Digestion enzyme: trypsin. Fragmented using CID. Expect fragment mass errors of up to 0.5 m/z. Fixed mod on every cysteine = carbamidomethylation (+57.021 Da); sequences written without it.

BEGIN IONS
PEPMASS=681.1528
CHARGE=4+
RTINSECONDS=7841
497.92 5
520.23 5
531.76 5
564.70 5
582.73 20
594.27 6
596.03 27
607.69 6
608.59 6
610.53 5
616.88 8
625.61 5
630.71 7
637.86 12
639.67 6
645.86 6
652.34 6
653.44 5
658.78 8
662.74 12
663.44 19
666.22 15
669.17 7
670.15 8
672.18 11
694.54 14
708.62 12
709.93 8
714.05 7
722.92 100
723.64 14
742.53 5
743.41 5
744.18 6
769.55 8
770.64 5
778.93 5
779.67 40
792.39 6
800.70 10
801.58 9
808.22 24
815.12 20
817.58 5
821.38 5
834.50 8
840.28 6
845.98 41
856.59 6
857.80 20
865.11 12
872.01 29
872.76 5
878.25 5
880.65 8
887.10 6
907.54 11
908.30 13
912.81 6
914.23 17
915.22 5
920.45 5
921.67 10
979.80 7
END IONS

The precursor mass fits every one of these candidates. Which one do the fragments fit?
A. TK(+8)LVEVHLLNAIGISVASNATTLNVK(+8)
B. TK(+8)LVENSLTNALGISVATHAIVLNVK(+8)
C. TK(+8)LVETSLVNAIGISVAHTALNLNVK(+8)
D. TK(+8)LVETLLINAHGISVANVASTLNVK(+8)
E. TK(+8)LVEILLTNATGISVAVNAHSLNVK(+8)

TK(+8)LVETSLVNAIGISVAHTALNLNVK(+8), labeled C.

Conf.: confident
Peak annotations:
637.86 y12 2+
663.44 b6-NH3
694.54 y13 2+
708.62 y6
722.92 y14 2+
779.67 y15 2+ or y7
815.12 y16 2+
872.01 y17 2+
921.67 y18 2+ or b18 2+